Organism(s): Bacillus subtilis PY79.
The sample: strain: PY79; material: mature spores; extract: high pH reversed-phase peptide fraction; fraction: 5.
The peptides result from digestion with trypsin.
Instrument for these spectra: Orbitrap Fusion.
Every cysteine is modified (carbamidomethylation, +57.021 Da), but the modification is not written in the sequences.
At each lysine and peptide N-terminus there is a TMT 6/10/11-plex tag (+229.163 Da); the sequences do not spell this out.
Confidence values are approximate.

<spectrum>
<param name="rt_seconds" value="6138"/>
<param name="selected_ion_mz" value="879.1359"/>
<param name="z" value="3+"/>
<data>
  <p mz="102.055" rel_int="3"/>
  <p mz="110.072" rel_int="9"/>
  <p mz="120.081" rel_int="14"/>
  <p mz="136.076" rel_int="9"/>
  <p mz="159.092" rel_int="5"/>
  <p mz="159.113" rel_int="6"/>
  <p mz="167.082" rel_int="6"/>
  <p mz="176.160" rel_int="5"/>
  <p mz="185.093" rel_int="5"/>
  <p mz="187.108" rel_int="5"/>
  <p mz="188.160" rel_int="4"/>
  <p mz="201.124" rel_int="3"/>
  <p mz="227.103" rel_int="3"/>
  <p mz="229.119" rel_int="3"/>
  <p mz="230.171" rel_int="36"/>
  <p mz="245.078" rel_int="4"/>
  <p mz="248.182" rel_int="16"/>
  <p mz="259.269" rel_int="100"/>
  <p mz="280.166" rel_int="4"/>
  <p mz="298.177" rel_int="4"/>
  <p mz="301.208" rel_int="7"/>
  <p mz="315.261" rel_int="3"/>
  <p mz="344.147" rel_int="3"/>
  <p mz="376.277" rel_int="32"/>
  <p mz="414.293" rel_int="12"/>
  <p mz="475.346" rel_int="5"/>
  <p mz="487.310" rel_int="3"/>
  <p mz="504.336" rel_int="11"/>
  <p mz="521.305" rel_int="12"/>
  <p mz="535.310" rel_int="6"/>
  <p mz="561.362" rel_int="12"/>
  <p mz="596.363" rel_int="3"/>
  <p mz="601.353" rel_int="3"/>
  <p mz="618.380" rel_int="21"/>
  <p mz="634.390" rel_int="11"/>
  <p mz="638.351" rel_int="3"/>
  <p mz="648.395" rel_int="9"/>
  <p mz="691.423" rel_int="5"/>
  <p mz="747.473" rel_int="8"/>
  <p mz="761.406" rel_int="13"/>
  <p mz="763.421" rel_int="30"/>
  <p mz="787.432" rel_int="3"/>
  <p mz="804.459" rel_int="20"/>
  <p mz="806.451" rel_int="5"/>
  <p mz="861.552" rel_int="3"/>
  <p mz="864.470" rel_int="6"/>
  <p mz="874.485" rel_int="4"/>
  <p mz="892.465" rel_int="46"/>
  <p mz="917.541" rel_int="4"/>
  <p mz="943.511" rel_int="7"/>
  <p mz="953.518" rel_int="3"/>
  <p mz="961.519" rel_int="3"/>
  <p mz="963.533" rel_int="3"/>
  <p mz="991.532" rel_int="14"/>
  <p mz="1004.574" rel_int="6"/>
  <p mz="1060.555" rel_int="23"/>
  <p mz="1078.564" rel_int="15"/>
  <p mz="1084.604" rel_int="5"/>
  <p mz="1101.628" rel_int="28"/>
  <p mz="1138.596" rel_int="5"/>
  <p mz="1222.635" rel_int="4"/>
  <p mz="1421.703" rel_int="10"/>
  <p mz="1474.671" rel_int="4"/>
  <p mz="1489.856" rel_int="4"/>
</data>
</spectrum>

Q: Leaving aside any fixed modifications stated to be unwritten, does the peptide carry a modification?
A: Yes. On the peptide: deamidation on N5.

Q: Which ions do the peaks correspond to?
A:
mz,ion
376.277,y(1)
504.336,y(2)
618.380,y(3)
804.459,y(4)
917.541,y(5)
1004.574,y(6)
1101.628,y(7)
301.208,b(1)
414.293,b(2)
561.362,b(3)
648.395,b(4)
763.421,b(5)
892.465,b(6)
991.532,b(7)
1078.564,b(8)
1421.703,b(11)
487.310,y(2)-NH3
601.353,y(3)-NH3
787.432,y(4)-NH3
1084.604,y(7)-NH3
1060.555,b(8)-H2O
864.470,a(6)
963.533,a(7)
159.113,int VS-CO
167.082,int PS-H2O
185.093,int PS
187.108,int VS
201.124,int SL
229.119,int EV
245.078,int N[Deamidated]E
280.166,int LPS-H2O
298.177,int LPS
344.147,int N[Deamidated]EV
102.055,Imm-E
120.081,Imm-F
159.092,Imm-W
230.171,cleaved tag

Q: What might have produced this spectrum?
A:
#1 AIFSN[Deamidated]EVSVEDLPSLWNQK | 0.99